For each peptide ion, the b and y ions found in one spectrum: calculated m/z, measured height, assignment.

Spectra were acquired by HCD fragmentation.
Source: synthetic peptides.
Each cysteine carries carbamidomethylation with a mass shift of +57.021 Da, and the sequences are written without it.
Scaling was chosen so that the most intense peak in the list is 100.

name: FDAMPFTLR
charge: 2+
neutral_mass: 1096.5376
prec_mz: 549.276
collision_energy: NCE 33
mass_to_charge: [175.119, 263.103, 288.203, 317.190, 334.140, 382.710, 389.251, 465.180, 536.319, 633.372, 764.412, 835.449, 950.476]
relInt: [7, 56, 2, 8, 46, 1, 4, 1, 5, 100, 14, 31, 15]
assignment: ["y(1)+", "b(2)+", "y(2)+", "y(5)++", "b(3)+", "y(6)++", "y(3)+", "b(4)+", "y(4)+", "y(5)+", "y(6)+", "y(7)+", "y(8)+"]

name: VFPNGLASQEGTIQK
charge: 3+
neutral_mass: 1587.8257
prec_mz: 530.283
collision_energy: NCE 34
mass_to_charge: [147.113, 247.144, 275.171, 338.187, 388.255, 489.303, 515.261, 546.325, 628.345, 675.367, 890.458, 961.495, 1131.600]
relInt: [79, 45, 54, 11, 25, 12, 24, 99, 20, 100, 52, 46, 16]
assignment: ["y(1)+", "b(2)+", "y(2)+", "y(6)++", "y(3)+", "y(4)+", "b(5)+", "y(5)+", "b(6)+", "y(6)+", "y(8)+", "y(9)+", "y(11)+"]

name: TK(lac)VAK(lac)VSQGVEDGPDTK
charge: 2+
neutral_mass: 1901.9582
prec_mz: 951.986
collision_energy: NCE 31
mass_to_charge: [147.113, 248.160, 302.171, 363.187, 401.239, 460.240, 472.277, 517.262, 632.289, 672.393, 761.331, 771.461, 858.493, 860.400, 917.421, 986.552, 1045.480, 1132.512, 1231.580, 1431.696, 1502.733, 1601.802]
relInt: [5, 14, 100, 2, 62, 10, 26, 43, 12, 16, 16, 3, 1, 2, 22, 1, 3, 58, 29, 10, 17, 8]
assignment: ["y(1)+", "y(2)+", "b(2)+", "y(3)+", "b(3)+", "y(4)+", "b(4)+", "y(5)+", "y(6)+", "b(5)+", "y(7)+", "b(6)+", "b(7)+", "y(8)+", "y(9)+", "b(8)+", "y(10)+", "y(11)+", "y(12)+", "y(13)+", "y(14)+", "y(15)+"]

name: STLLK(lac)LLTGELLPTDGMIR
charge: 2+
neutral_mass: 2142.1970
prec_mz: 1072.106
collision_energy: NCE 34
mass_to_charge: [175.119, 189.087, 288.203, 302.171, 415.255, 476.265, 615.371, 728.455, 789.392, 841.539, 902.476, 1015.560, 1128.651, 1144.603, 1201.625, 1241.735, 1302.672, 1415.756, 1528.840, 1728.956]
relInt: [19, 3, 4, 17, 18, 73, 15, 12, 100, 4, 31, 21, 3, 11, 55, 2, 63, 41, 26, 5]
assignment: ["y(1)+", "b(2)+", "y(2)+", "b(3)+", "b(4)+", "y(4)+", "b(5)+", "b(6)+", "y(7)+", "b(7)+", "y(8)+", "y(9)+", "b(10)+", "y(10)+", "y(11)+", "b(11)+", "y(12)+", "y(13)+", "y(14)+", "y(15)+"]

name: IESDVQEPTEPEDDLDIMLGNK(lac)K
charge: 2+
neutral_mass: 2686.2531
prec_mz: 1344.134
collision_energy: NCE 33
mass_to_charge: [243.134, 347.229, 445.193, 518.293, 544.261, 631.377, 672.320, 762.418, 801.362, 875.502, 943.956, 990.529, 1103.613, 1128.505, 1559.762, 1886.905]
relInt: [65, 23, 59, 71, 42, 64, 25, 89, 21, 44, 20, 29, 31, 21, 100, 53]
assignment: ["b(2)+", "y(2)+", "b(4)+", "y(4)+", "b(5)+", "y(5)+", "b(6)+", "y(6)+", "b(7)+", "y(7)+", "y(16)++", "y(8)+", "y(9)+", "b(10)+", "y(13)+", "y(16)+"]